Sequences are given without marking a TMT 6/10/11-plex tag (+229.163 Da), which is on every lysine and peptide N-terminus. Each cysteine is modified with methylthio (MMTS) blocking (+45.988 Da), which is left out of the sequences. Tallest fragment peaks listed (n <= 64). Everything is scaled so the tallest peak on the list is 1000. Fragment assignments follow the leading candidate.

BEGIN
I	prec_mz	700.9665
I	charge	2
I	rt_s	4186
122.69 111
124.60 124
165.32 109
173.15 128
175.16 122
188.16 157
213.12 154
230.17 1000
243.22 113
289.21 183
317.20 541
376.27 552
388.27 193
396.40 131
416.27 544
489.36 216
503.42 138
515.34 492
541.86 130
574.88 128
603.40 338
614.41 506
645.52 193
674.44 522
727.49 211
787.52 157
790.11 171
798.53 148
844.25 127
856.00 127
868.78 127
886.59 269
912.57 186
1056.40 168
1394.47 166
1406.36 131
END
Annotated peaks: y1+ +K 376.27, y2+ +I 489.36, y3+ +N 603.40, y4+ +A 674.44, y5+ +L 787.52, y6+ +V 886.59, b1+ +S 317.20, b2+ +V 416.27, b3+ +V 515.34, b4+ +V 614.41, b5+ +L 727.49, b6+ +A 798.53, b7+ +N 912.57, a1+ 289.21, a2+ 388.27, tag ion 230.17
Proposed peptide: SVVVLANIK [almost certain]
Molecular formula: C59[13C]8H119N13[15N]2O16 | Error: +1.2 ppm | Backbone bonds with an ion: 8 of 8 | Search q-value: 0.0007 | Protein match: Acetyl-CoA acetyltransferase, mitochondrial (ACAT1, G1SIJ2) | Cleavage: one end was not made by the enzyme | Order not fixed by the main ion series: none

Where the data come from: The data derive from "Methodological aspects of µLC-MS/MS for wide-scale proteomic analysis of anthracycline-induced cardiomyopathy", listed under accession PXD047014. The sample was sourced from Oryctolagus cuniculus. Experimental condition: strain: New Zealand White; material: left ventricular myocardium; tmt channels: daunorubicin-treated and saline control, 3 animals each. Protease: trypsin. Instrument: Q Exactive, HCD.